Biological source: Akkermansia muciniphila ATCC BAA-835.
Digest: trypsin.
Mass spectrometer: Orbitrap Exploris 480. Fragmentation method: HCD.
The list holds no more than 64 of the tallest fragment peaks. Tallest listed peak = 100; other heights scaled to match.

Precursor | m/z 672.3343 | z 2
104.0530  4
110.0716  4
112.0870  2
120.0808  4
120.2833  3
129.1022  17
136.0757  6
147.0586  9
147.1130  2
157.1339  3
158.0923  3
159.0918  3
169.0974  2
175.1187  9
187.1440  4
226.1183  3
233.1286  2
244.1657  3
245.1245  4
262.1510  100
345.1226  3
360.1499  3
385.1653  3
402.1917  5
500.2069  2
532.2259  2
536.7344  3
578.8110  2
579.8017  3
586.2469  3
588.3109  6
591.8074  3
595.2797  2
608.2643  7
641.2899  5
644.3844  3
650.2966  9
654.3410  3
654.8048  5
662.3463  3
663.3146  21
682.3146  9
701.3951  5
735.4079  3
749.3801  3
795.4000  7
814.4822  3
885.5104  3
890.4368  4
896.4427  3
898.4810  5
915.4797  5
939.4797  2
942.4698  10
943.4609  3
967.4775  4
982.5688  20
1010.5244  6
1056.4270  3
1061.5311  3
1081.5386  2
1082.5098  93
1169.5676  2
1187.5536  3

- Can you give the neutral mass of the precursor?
  1342.654 Da, i.e. (m/z − 1.00728) × 2.

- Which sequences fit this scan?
  MNRFLSFADSR
Certainty: confident

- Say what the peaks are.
    175.1187 y1
  262.1510 y2
  595.2797 y5
  682.3146 y6
  795.4000 y7
  942.4698 y8
  402.1917 b3
  662.3463 b5
  749.3801 b6
  896.4427 b7
  967.4775 b8
  1082.5098 b9
  158.0923 y1-NH3
  245.1245 y2-NH3
  360.1499 y3-NH3
  1081.5386 y9-NH3
  385.1653 b3-NH3
  104.0530 immonium M
  112.0870 immonium R-NH3
  120.0808 immonium F

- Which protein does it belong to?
  Uncharacterized protein (Amuc_0758, B2UQ59), residues 1 to 11.